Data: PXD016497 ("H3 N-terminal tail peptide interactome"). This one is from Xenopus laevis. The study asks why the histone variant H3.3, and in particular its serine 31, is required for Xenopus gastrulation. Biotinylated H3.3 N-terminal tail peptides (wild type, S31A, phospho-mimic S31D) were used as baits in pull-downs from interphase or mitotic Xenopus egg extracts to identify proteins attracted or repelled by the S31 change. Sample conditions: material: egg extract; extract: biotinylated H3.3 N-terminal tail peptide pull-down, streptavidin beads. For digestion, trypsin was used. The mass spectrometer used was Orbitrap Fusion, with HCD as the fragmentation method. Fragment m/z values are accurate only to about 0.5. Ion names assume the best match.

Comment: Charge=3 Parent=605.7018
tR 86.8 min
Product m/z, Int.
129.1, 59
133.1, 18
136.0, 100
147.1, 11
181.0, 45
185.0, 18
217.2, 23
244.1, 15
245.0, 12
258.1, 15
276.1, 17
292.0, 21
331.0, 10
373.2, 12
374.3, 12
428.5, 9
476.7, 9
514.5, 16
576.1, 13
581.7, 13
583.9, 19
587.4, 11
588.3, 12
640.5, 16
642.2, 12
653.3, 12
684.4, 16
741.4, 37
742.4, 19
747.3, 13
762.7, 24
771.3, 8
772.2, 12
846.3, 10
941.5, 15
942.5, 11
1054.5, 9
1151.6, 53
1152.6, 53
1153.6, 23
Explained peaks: {"imm(Y)": 136.0, "b2": 292.0, "y11++": 576.1, "y12++": 640.5, "y6": 684.4, "y7": 741.4, "y7 13C": 742.4, "y14++": 762.7, "y9": 941.5, "y9 13C": 942.5, "y10": 1054.5, "y11": 1151.6}
Candidate peptides:
1) YQPFKPLSIGGIIILR (high)
Mass error: +1.0 ppm
Share of listed intensity explained: 40%
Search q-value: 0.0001